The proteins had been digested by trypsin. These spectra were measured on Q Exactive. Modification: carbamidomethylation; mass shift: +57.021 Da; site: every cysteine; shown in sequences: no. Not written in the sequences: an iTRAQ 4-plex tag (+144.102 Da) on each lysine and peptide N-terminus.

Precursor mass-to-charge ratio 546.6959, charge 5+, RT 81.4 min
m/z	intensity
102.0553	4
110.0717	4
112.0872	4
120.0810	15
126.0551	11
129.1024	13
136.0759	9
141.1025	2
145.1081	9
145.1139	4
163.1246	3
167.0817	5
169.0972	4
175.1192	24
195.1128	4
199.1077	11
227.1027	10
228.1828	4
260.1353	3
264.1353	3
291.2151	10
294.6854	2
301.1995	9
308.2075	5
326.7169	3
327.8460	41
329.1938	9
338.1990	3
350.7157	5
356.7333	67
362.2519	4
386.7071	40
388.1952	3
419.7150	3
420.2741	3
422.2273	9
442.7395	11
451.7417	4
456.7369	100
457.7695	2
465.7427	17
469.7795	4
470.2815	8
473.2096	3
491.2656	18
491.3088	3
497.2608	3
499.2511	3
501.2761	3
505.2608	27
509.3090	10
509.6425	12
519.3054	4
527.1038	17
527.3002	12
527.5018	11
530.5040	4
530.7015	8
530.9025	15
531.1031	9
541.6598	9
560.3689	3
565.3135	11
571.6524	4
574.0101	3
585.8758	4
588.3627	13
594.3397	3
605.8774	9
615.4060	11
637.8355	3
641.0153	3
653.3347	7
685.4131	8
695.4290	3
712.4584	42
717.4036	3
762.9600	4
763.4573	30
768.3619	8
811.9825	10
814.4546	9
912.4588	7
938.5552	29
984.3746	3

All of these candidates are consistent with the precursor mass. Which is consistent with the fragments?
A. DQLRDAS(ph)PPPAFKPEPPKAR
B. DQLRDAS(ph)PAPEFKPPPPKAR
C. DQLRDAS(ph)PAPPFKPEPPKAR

It is A, DQLRDAS(ph)PPPAFKPEPPKAR.

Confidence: very high
Marked peaks: {"102.06": "E immonium", "112.09": "R-NH3 immonium", "120.08": "F immonium", "141.10": "int(PA-CO)", "145.11": "whole tag", "169.10": "int(PA)", "175.12": "y1", "195.11": "int(PP)", "199.11": "int(PE-CO)", "227.10": "int(PE)", "260.14": "b1", "308.21": "y4 2+", "329.19": "b4 2+", "356.73": "y5 2+", "386.71": "b5 2+", "388.20": "b2", "420.27": "int(FK)", "422.23": "b6 2+", "456.74": "b7-H3PO4 2+", "469.78": "y7 2+", "491.31": "int(AFK)", "501.28": "b3", "505.26": "b8-H3PO4 2+", "509.31": "y11 3+", "509.64": "y11 3+ iso1", "527.10": "prec-H3PO4 5+", "527.30": "prec-H3PO4 5+ iso1", "527.50": "prec-H3PO4 5+ iso2", "541.66": "y12 3+", "574.01": "y13 3+", "588.36": "int(PAFK)", "605.88": "y8 2+", "615.41": "y4", "637.84": "b11-H3PO4 2+", "685.41": "int(PPAFK)", "695.43": "y5-NH3", "712.46": "y5", "763.46": "y11 2+", "811.98": "y12 2+", "814.45": "int(PAFKPE)", "912.46": "b7-H3PO4", "938.56": "y7"}